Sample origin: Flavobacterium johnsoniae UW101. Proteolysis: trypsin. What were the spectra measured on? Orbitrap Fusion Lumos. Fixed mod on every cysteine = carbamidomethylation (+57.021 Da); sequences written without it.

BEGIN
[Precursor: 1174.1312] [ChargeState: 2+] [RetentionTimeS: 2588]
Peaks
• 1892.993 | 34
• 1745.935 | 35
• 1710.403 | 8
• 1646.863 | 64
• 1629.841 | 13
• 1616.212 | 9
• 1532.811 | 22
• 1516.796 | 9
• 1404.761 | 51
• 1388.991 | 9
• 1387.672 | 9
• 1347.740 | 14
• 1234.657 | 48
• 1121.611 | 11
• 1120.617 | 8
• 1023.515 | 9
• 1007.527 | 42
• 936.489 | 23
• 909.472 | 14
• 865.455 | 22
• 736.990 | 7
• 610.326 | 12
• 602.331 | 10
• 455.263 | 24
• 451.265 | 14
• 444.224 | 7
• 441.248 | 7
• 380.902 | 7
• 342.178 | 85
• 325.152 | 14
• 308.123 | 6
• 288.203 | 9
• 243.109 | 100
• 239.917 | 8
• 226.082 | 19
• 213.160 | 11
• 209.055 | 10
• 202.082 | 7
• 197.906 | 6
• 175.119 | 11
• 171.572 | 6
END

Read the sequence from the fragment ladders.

For precursor m/z 1174.1312 and charge 2+: neutral mass 2346.248 Da.

y series, read from the C-terminus, starting from water plus a proton (19.018):
y1 175.119: +156.101 = R
y2 288.203: +113.084 = L/I
y3 451.265: +163.062 = Y
y? 865.455: +414.190 = unidentified residues
y? 936.489: +71.034 = A
y? 1007.527: +71.038 = A
y? 1120.617: +113.090 = L/I
y? 1234.657: +114.040 = N
y? 1347.740: +113.083 = L/I
y? 1404.761: +57.021 = G
y? 1532.811: +128.050 = Q
y? 1646.863: +114.052 = N
y? 1745.935: +99.072 = V
y? 1892.993: +147.058 = F
Step from the last y ion to MH+: 454.26 = unidentified residues

The b ions, taken from the N-terminus, build up from a proton (1.007):
b2 243.109: +242.102 = a gap that fits N + Q (order open)
b3 342.178: +99.069 = V
b4 455.263: +113.085 = L/I
b5 602.331: +147.068 = F

Partial sequence: <gap 242.102>VLFVNQGLNLAA<gap 414.190>YLR. Any L could be I.

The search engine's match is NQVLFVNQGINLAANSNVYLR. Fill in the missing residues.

Gap 242.102 -> NQ (242.102)
Gap 414.190 -> NSNV (414.186)
Total: 2346.244 Da calculated, 2346.248 Da from the precursor.

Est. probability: 0.99
Assignments:
* 243.109 = b2
* 342.178 = b3
* 1646.863 = y15
* 1404.761 = y13
* 1234.657 = y11
* 1007.527 = y9
* 1745.935 = y16
* 1892.993 = y17
* 455.263 = b4
* 936.489 = y8
* 865.455 = y7
* 1532.811 = y14
* 226.082 = b2-NH3
* 451.265 = y3
* 325.152 = b3-NH3
* 1347.740 = y12
* 1629.841 = y15-NH3
* 1121.611 = y10 isotope
* 175.119 = y1
* 213.160 = int VL
* 602.331 = b5
* 288.203 = y2
* 1120.617 = y10
* 202.082 = int NS